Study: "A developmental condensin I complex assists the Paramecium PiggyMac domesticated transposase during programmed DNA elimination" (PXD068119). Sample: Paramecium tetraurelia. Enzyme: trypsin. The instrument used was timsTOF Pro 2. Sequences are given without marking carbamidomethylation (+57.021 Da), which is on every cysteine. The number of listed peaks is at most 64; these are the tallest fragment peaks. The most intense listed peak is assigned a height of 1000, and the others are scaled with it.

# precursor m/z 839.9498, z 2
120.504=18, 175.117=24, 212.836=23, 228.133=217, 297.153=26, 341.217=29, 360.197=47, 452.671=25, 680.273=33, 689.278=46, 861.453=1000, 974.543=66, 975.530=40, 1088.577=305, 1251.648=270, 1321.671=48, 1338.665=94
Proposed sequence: LNLSYNLPLYQGQR
P(correct): 0.99
Mods: none
Molecular formula: C76H119N21O22
Monoisotopic mass: 1677.8839 Da
Precursor error: +0.7 ppm
Bond coverage: 8 of 13
Observed mass: 1677.885 Da
Order not fixed by the main ion series: L1-N2, P8-Q11, G12-Q13
Marked peaks: 861.45 (y7+) | 1088.58 (y9+) | 1251.65 (y10+) | 228.13 (b2+) | 1338.67 (y11+) | 974.54 (y8+) | 360.20 (y3+) | 341.22 (b3+) | 175.12 (y1+)